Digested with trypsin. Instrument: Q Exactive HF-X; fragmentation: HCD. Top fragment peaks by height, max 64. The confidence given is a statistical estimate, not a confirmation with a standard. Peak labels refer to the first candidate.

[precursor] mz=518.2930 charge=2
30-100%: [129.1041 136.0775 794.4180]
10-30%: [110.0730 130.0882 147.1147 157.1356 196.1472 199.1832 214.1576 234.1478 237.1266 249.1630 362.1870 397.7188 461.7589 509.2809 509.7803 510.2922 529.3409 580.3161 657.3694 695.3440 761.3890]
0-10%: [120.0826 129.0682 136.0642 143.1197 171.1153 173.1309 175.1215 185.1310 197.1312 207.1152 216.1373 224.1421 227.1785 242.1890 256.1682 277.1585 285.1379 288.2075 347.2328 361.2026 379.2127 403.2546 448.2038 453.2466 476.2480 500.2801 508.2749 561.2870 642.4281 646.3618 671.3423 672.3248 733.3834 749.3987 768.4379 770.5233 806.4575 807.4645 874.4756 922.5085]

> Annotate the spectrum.
y1+ +K (147.1147), y2+ +S (234.1478), y3+ +I (347.2328), y5+ +FY (657.3694), y6++ +H (397.7188), b3+ +QIH (379.2127), y1-H2O+ (129.1041), y1-NH3+ (130.0882), y2-H2O+ (216.1373), b2-H2O+ (224.1421), b3-H2O+ (361.2026), b3-NH3+ (362.1870), b4-H2O+ (508.2749), b5-H2O+ (671.3423), b5-NH3+ (672.3248), a2+ (214.1576), precursor-H2O++ (509.2809), precursor-NH3++ (509.7803), internal-YI-CO (249.1630), internal-YI (277.1585), internal-HF (285.1379), internal-HFY (448.2038), internal-IHFY (561.2870), imm H (110.0730), imm F (120.0826), imm Y (136.0775)

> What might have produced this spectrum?
QIHFYISK
How sure: 0.85
Close rivals: QIHFYLSK 0.10
The I/L forms fit the peaks equally well.

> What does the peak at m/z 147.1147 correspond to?
mz=147.1147; ion=y1+; description=the last residue (K), charge 1+

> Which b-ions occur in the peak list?
b3.

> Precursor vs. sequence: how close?
The calculated m/z is 518.2847, so the error is +15.9 ppm.